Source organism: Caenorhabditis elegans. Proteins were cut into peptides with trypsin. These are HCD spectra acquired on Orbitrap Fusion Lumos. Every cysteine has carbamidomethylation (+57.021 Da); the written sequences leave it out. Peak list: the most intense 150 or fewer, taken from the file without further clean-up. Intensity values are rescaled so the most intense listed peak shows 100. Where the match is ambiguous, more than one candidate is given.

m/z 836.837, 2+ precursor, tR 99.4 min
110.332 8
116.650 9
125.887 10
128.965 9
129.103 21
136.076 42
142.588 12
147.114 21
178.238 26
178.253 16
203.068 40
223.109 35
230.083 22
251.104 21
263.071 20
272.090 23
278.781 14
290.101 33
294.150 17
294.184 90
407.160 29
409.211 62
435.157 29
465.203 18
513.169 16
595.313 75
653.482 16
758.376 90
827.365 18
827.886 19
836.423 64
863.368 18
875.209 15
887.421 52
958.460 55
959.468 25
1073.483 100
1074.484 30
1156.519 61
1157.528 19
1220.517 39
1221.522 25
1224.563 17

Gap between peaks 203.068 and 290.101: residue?
The two peaks differ by 87.033; this matches serine (S), residue mass 87.032.

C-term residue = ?
Lysine (K)

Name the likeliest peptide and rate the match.
SDSYM(ox)DAEYSVDFK
Conf.: near certain

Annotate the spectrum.
129.103 = y1-H2O, 136.076 = imm. Y, 147.114 = y1, 203.068 = b2, 223.109 = SY-CO internal, 251.104 = SY internal, 263.071 = M(ox)D internal, 272.090 = b3-H2O, 290.101 = b3, 294.184 = y2, 409.211 = y3, 435.157 = b4-H2O, 465.203 = YSVD internal, 513.169 = DSYM(ox) internal, 595.313 = y5, 758.376 = y6, 887.421 = y7, 958.460 = y8, 959.468 = y8 M+1, 1073.483 = y9, 1074.484 = y9 M+1, 1156.519 = y10-CH4SO, 1157.528 = y10-CH4SO M+1, 1220.517 = y10, 1221.522 = y10 M+1

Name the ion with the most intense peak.
What appears at m/z 1073.483 is y9, namely the last 9 residues (DAEYSVDFK), charge 1+.